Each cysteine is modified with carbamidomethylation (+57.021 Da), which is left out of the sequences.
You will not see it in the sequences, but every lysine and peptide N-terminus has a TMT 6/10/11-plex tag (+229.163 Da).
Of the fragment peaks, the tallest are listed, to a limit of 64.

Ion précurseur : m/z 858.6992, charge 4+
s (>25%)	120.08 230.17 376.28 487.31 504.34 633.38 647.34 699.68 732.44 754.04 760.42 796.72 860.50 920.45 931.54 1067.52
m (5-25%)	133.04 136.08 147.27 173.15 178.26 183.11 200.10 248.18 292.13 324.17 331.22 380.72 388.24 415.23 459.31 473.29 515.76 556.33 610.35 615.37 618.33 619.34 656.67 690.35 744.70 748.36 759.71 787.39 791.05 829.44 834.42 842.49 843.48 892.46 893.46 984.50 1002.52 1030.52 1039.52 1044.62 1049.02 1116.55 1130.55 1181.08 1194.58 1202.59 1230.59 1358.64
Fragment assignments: y1 at 376.28, y2 at 504.34, y3 at 633.38, y4 at 732.44, y5 at 860.50, y6 at 931.54, y7 at 1044.62, b1 at 331.22, b2 at 388.24, b3 at 487.31, b4 at 647.34, b5 at 760.42, b6 at 920.45, b7 at 1067.52, b8 at 1230.59, b9 at 1358.64, b10 2+ at 748.36, b11 3+ at 618.33, b12 2+ at 984.50, b12 3+ at 656.67, b13 2+ at 1049.02, b13 3+ at 699.68, b14 2+ at 1130.55, b14 3+ at 754.04, b15 2+ at 1194.58, b15 3+ at 796.72, b16 3+ at 834.42, y3-H2O at 615.37, y5-H2O at 842.49, y5-NH3 at 843.48, a3 at 459.31, a4 at 619.34, a6 at 892.46, a7 at 1039.52, a8 at 1202.59, int AQ at 200.10, int YQ at 292.13, int KD at 473.29, int HKD at 610.35, imm F at 120.08, imm C(cam) at 133.04, imm Y at 136.08, intact tag at 230.17
Best candidate: TGVCICFYQHKDEYQLAQVEQK
Confidence: secure
Monoisotopic mass: 3430.7622 Da
Mass error: +1.6 ppm
Cleavages seen: 21 of 21
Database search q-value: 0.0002
Measured neutral mass: 3430.768 Da
Residues whose order the peaks leave open: none

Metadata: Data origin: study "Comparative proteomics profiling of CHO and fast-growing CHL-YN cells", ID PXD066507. The sample material stems from Cricetulus griseus. The proteins had been digested by trypsin. Spectra were recorded on Orbitrap Fusion Lumos using HCD fragmentation.